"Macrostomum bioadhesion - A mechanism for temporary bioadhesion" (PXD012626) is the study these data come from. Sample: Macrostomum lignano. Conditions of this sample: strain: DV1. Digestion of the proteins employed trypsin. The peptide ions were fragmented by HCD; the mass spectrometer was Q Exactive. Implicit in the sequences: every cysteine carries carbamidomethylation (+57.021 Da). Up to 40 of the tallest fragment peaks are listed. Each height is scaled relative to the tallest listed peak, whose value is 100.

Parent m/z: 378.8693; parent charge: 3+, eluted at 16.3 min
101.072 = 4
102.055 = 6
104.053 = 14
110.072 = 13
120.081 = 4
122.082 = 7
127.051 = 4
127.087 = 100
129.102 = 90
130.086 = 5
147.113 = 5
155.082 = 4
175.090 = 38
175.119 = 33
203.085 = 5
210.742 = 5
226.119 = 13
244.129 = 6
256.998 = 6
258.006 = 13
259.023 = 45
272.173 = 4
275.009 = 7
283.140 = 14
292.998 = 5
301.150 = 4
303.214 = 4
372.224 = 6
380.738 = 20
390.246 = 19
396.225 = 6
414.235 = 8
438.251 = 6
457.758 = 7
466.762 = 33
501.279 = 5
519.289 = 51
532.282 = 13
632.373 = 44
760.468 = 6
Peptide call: AMGDKIESKR
P(correct): 0.99
Monoisotopic mass: 1133.5863 Da
Neutral mass: 1133.586 Da
Fragment assignments: 175.119 -> y1, 303.214 -> y2, 390.246 -> y3, 519.289 -> y4, 632.373 -> y5, 760.468 -> y6, 380.738 -> y6^2, 438.251 -> y7^2, 466.762 -> y8^2, 532.282 -> y9^2, 203.085 -> b2, 501.279 -> y4-H2O, 372.224 -> y6-NH3^2, 457.758 -> y8-H2O^2, 175.090 -> a2, 244.129 -> int DK, 301.150 -> int GDK, 414.235 -> int GDKI, 102.055 -> immonium E, 104.053 -> immonium M